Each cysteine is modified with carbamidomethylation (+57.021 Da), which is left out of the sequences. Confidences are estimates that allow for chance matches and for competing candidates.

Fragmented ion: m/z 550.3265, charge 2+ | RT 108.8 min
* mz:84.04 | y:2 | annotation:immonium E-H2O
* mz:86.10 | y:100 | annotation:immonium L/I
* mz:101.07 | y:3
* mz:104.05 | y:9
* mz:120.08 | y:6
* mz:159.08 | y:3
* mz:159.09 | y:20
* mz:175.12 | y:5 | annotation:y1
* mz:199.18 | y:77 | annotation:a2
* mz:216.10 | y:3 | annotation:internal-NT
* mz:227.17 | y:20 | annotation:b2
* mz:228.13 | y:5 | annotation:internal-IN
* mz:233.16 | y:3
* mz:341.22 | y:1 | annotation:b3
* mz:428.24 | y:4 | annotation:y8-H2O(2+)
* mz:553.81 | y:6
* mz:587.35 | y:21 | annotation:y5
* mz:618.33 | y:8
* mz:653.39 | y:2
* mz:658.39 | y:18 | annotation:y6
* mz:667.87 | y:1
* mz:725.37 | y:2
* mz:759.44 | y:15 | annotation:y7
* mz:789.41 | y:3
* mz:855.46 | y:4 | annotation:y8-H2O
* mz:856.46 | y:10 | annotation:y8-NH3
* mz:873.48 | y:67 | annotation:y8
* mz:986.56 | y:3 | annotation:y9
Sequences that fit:
1. IINTAGEILR (0.99)
Chemical formula: C48H86N14O15 | Precursor mass error: -1.1 ppm | From protein: Transcriptional dual regulator / CysB-O-acetyl-L-serine (cysB, Q88KG3) | Position in protein: 66-75 | Protein's organism: Pseudomonas putida | Neutral mass: 1098.638 Da

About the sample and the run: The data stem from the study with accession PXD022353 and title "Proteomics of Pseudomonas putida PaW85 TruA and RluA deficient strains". The sample analysed here came from Pseudomonas putida KT2440. Sample details: strain: PaW85 (KT2440 isogenic); material: whole cells; genotype: wild type; medium: M9 glucose + casamino acids; time: mid-log phase. enzyme=trypsin. Spectrometer: LTQ Orbitrap XL.